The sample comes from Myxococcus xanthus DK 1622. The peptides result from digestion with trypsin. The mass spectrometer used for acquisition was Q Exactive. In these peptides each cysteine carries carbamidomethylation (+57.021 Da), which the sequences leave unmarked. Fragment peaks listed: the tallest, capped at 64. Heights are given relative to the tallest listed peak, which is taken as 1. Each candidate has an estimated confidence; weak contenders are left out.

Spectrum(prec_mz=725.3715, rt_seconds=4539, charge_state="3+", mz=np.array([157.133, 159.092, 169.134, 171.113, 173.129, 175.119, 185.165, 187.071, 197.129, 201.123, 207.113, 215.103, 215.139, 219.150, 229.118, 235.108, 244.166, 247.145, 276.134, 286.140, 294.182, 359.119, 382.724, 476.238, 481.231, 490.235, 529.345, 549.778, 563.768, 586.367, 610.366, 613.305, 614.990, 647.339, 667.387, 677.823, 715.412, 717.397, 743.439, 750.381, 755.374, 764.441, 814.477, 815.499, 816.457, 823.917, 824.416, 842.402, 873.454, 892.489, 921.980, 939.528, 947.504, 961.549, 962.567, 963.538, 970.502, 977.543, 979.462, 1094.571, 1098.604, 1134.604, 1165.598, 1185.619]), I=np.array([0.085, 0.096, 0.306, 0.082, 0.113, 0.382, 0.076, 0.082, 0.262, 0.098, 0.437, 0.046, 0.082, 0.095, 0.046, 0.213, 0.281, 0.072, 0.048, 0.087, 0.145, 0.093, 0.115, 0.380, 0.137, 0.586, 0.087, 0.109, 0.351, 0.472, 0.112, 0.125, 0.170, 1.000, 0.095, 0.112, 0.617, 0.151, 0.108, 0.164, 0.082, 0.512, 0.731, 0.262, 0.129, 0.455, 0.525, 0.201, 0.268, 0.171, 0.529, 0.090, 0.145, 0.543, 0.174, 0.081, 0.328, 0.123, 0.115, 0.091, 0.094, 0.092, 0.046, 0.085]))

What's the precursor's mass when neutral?
2173.093 Da, where the mass equals 3 times (m/z − 1.00728).

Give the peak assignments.
175.119 [y1 +R], 529.345 [y5], 586.367 [y6 +G], 715.412 [y7 +E], 814.477 [y8 +V], 961.549 [y9 +F], 1098.604 [y10 +H], 750.381 [y14²⁺], 823.917 [y15²⁺ +F], 873.454 [y16²⁺ +V], 921.980 [y17²⁺ +P], 614.990 [y17³⁺], 970.502 [y18²⁺ +P], 647.339 [y18³⁺], 235.108 [b2 +YA], 207.113 [a2], 286.140 [internal-VEG], 294.182 [internal-PPV], 824.416 [y15²⁺+i]

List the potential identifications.
YAPPVFGEQSHFVEGGLALR
Match probability: 0.99
Not ruled out: -